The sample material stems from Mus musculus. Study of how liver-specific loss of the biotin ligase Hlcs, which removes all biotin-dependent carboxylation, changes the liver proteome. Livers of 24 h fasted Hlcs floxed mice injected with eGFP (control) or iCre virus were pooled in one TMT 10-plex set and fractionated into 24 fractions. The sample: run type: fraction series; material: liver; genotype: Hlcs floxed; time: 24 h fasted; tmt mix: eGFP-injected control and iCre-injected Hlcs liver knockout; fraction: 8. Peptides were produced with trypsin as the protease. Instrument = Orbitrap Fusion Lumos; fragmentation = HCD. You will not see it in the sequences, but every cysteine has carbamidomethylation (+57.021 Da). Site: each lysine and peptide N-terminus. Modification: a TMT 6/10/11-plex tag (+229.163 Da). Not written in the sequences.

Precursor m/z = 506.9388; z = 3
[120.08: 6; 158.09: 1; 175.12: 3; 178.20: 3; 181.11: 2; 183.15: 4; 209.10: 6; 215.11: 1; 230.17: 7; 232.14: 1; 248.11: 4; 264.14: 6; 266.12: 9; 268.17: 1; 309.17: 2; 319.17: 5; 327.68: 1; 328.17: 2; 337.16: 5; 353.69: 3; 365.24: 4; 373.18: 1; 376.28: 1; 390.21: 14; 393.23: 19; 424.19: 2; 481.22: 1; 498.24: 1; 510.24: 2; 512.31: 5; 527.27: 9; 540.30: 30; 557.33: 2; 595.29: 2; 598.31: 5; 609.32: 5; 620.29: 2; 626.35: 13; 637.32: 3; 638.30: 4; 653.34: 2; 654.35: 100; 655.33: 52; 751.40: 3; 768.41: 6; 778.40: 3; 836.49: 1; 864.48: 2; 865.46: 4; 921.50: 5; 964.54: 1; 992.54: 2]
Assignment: YFNPIGAHASGR (secure, 99%)
Mods: only the fixed ones | Monoisotopic mass: 1517.7942 Da | Cleavages seen: 11 of 11 | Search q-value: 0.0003 | Protein: UDP-glucose 4-epimerase (Gale, Q8R059) | Species: Mus musculus | Order not fixed by the main ion series: none
Peak identities:
120.08 → imm F
158.09 → y1-NH3
175.12 → y1
181.11 → internal AH-CO
209.10 → internal AH
215.11 → y2-NH3
230.17 → cleaved tag
232.14 → y2
264.14 → y5++
266.12 → internal GAH
268.17 → internal PIG
319.17 → y3
328.17 → y7++
337.16 → internal GAHA
365.24 → a1
373.18 → y4-NH3
390.21 → y4
393.23 → b1
510.24 → y5-NH3
512.31 → a2
527.27 → y5
540.30 → b2
598.31 → y6
626.35 → a3
637.32 → b3-NH3
638.30 → y7-NH3
654.35 → b3
655.33 → y7
751.40 → b4
768.41 → y8
836.49 → a5
864.48 → b5
865.46 → y9
921.50 → b6
964.54 → a7
992.54 → b7